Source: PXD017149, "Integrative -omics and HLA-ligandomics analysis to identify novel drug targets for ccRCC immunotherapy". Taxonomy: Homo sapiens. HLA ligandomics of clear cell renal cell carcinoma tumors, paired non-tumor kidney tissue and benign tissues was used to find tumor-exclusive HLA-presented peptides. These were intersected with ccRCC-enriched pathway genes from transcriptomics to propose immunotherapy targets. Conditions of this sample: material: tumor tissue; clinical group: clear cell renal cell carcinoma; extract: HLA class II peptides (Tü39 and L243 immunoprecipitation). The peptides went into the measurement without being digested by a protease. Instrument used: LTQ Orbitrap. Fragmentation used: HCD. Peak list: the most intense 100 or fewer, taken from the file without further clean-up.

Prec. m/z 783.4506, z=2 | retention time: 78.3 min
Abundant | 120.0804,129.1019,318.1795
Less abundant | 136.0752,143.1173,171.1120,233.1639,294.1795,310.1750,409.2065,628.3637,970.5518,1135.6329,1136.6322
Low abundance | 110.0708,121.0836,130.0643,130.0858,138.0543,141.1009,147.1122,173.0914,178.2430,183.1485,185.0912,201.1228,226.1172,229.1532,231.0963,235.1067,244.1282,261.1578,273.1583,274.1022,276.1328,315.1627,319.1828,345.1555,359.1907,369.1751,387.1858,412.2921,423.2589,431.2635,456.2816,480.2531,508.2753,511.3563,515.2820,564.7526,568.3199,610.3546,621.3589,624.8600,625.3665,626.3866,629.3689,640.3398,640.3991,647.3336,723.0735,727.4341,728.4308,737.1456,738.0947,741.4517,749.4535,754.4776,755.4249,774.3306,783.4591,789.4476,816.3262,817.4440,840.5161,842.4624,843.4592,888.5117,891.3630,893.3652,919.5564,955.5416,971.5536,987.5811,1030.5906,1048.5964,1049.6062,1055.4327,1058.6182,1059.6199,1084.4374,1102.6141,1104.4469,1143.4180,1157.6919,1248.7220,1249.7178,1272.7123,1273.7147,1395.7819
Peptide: GLFLSEGLKLVDKF
Posterior probability: 0.99
Chemical formula: C75H120N16O20
Error: +0.1 ppm
Explained intensity: 57%
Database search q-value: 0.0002
From protein: Alpha-1-antitrypsin (SERPINA1, P01009)
Location: 141-154
Taxon: Homo sapiens
Observed mass: 1564.887 Da
Stretches of unproven order: G1-L2, G7-L8, K13-F14
Peak annotations: 294.1795 is y2 | 409.2065 is y3 | 508.2753 is y4 | 621.3589 is y5 | 749.4535 is y6 | 919.5564 is y8 | 1048.5964 is y9 | 1135.6329 is y10 | 568.3199 is y10++ | 1248.7220 is y11 | 624.8600 is y11++ | 1395.7819 is y12 | 171.1120 is b2 | 318.1795 is b3 | 431.2635 is b4 | 647.3336 is b6 | 817.4440 is b8 | 1058.6182 is b10 | 1157.6919 is b11 | 1272.7123 is b12 | 423.2589 is y7-NH3++ | 1030.5906 is y9-H2O | 143.1173 is a2 | 789.4476 is a8 | 201.1228 is LS internal | 233.1639 is LF-CO internal | 244.1282 is DK internal | 261.1578 is LF internal | 274.1022 is SEG internal | 387.1858 is LSEG internal | 412.2921 is GLKL internal | 456.2816 is KLVD internal | 120.0804 is F immonium | 121.0836 is F immonium iso1 | 319.1828 is b3 iso1 | 625.3665 is y11++ iso1 | 1049.6062 is y9 iso1 | 1059.6199 is b10 iso1 | 1136.6322 is y10 iso1 | 1249.7178 is y11 iso1 | 1273.7147 is b12 iso1